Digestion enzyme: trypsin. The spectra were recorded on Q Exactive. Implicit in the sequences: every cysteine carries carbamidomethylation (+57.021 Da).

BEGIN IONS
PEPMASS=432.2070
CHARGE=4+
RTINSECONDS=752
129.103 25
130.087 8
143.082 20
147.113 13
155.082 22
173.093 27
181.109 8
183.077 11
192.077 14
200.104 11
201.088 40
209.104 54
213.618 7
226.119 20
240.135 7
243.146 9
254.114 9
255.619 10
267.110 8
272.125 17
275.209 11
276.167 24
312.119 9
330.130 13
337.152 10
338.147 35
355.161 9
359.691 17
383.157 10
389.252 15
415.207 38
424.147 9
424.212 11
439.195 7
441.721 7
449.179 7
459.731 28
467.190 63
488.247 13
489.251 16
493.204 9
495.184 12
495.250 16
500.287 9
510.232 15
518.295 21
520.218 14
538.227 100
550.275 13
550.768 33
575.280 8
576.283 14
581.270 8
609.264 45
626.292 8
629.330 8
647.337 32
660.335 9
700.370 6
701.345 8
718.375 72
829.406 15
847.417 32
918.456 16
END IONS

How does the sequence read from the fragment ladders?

Precursor record: m/z 432.2070 | charge 4+ | neutral mass 1724.799 Da.

Start at 19.018 (water plus a proton) and follow the y series from the C-terminus:
y1 147.113: +128.095 = K
y2 275.209: +128.096 = K
y3 389.252: +114.043 = N
y4 518.295: +129.043 = E
y5 647.337: +129.042 = E
y6 718.375: +71.038 = A
y7 847.417: +129.042 = E
y8 918.456: +71.039 = A
Difference between MH+ and the last y ion: 807.35 = unidentified residues

b series from the N-terminal end, starting value H+ (1.007):
b2 209.104: +208.097 = perhaps A + H (order unknown)
b3 338.147: +129.043 = E
b4 467.190: +129.043 = E
b5 538.227: +71.037 = A
b6 609.264: +71.037 = A

The complement of y 918.456 lies 199.09 from b 609.264: perhaps A + Q (order unknown)

Partial sequence: <208.097>EEAA<199.09>AEAEENKK.

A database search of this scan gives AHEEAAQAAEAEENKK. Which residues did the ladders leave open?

208.097 = AH (calculated 208.096)
199.09 = QA (calculated 199.096)
Whole peptide: calculated 1724.797 Da, measured 1724.799.

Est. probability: 99%
Annotation:
ion	m/z
y1-18	129.103
y1-17	130.087
AA internal	143.082
y1	147.113
EA-28 internal	173.093
a2	181.109
EA-18 internal	183.077
AQ internal	200.104
EA internal	201.088
b2	209.104
NK internal	243.146
EAA-18 internal	254.114
HE internal	267.110
EAA internal	272.125
y2	275.209
EEA-18 internal	312.119
EEA internal	330.130
b3	338.147
y6^2+	359.691
y3	389.252
y7-18^2+	415.207
y7^2+	424.212
a4	439.195
b4-18	449.179
y8^2+	459.731
b4	467.190
y9^2+	495.250
y4-18	500.287
a5	510.232
y4	518.295
b5-18	520.218
b5	538.227
y10-18^2+	550.275
y10-17^2+	550.768
a6	581.270
b6	609.264
y5-18	629.330
y5	647.337
y6-18	700.370
y6-17	701.345
y6	718.375
y7-18	829.406
y7	847.417
y8	918.456